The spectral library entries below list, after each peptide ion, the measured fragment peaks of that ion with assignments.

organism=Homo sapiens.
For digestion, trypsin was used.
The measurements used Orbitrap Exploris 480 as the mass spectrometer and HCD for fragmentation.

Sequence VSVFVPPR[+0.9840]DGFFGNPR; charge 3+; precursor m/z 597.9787
120.081 <38.1> "immonium F"
159.113 <22.4> "a2"
166.053 <15.6>
171.149 <94.7>
187.108 <28.3> "b2"
199.144 <39.2>
204.134 <15.2>
219.149 <14.2>
227.292 <40.9>
227.300 <46.3>
247.144 <14.5>
268.166 <34.1> "b3-H2O"
286.176 <16.0> "b3"
319.161 <24.3>
334.176 <16.6> "internal SVF"
383.229 <9.2>
405.250 <8.7> "a4"
433.245 <19.2> "b4"
443.236 <25.4> "y4"
482.297 <11.6>
514.303 <8.2> "b5-H2O"
570.335 <11.1>
573.771 <8.5> "y10-NH3^2+"
582.284 <12.5> "y10^2+"
590.305 <29.5> "y5"
609.307 <21.7>
622.297 <35.8> "y11-NH3^2+"
630.810 <94.2> "y11^2+"
649.331 <19.3>
705.872 <27.2>
789.919 <11.6>
794.395 <16.0> "y7"
798.923 <100.0>
813.467 <9.2>
848.455 <9.4>
861.409 <9.8>
909.421 <22.0> "y8"
979.515 <9.2>
998.468 <20.9>
1097.538 <22.3>
P(correct): 0.90

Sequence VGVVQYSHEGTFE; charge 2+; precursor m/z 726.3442
120.081 <28.3> "immonium F"
129.102 <41.7> "a2"
130.086 <30.8>
136.076 <21.8> "immonium Y"
147.113 <39.9>
148.060 <13.9> "y1"
157.097 <15.9> "b2"
211.144 <19.2>
227.291 <29.4>
227.299 <100.0>
228.134 <19.6>
245.077 <9.9>
256.165 <60.4> "b3"
260.196 <21.2>
295.129 <25.9> "y2"
327.239 <19.6>
389.239 <9.7>
394.716 <13.1>
447.135 <10.2>
584.799 <11.2>
626.287 <18.1>
642.271 <10.7>
656.398 <49.3>
662.362 <15.8>
677.309 <12.7>
699.382 <10.0>
703.335 <12.2>
718.307 <23.4>
798.237 <40.7>
806.330 <16.7> "y7"
848.647 <9.8>
908.433 <10.5>
969.393 <38.8> "y8"
1000.476 <18.3>
1080.427 <22.9> "y9-NH3"
1097.452 <24.4> "y9"
1157.556 <9.5> "b11"
1194.437 <31.0>
1196.520 <18.8> "y10"
1197.523 <21.3> "y10 iso1"
P(correct): 0.99

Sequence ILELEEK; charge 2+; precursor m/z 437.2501
120.081 <16.0>
128.107 <9.3>
129.102 <14.2> "y1-H2O"
130.086 <10.7> "y1-NH3"
136.076 <25.7>
147.113 <16.1> "y1"
173.129 <59.1>
175.119 <38.6>
199.181 <53.1> "a2"
201.123 <16.6>
210.950 <18.6>
212.947 <17.3>
227.175 <19.2> "b2"
227.293 <100.0>
227.301 <28.3>
239.114 <14.0>
243.134 <8.2>
276.156 <11.4> "y2"
307.175 <8.2>
322.188 <20.1>
322.917 <7.5>
357.250 <14.5>
387.188 <6.9> "y3-H2O"
387.234 <17.5>
403.181 <9.9>
405.198 <9.9> "y3"
420.207 <29.4>
455.188 <7.6>
480.235 <7.4>
518.283 <8.6> "y4"
541.336 <17.6>
545.799 <7.0>
561.299 <8.5>
629.314 <10.0> "y5-H2O"
647.324 <41.8> "y5"
655.306 <10.8>
674.363 <29.6>
760.408 <47.4> "y6"
775.408 <24.6>
870.495 <13.2>
P(correct): 0.90
Could also be: ILEEIEK (prob. 0.10)